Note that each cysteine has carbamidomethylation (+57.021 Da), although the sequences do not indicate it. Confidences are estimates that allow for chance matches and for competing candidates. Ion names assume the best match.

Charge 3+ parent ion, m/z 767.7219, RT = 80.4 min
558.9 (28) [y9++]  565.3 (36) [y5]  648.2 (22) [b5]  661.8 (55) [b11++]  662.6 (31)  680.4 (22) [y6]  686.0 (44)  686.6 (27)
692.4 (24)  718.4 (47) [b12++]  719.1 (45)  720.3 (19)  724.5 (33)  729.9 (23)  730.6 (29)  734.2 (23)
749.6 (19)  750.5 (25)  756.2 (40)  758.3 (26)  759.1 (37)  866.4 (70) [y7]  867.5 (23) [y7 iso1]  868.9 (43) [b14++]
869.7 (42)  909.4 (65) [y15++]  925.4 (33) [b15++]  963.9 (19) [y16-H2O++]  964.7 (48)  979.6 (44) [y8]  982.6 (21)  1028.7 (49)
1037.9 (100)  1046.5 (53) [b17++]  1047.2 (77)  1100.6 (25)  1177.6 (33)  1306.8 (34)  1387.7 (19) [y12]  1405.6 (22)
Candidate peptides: {"LNEQYEHASIHLWDLLEGK[+6.0201]": "99%"}
Precursor error: -4.1 ppm
Intensity explained: 39%
Bond coverage: 10 of 18
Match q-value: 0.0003
From protein: Caprin-1 (Caprin1, Q60865)
Position in protein: 201-219
Organism: Mus musculus
Observed mass: 2300.144 Da
Order not shown by the fragments: L1-Q4, E6-H7, A8-I10, L16-E17, G18-K19

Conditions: The sample was prepared from Mus musculus. Conditions of this sample: strain: TtT/GF; material: cultured cells; silac mix: vehicle (light) and TGFβ (heavy); fraction: fraction 5. enzyme=trypsin. Spectra were acquired on LTQ Orbitrap. Fragment masses are of low resolution, good to about 0.5 m/z.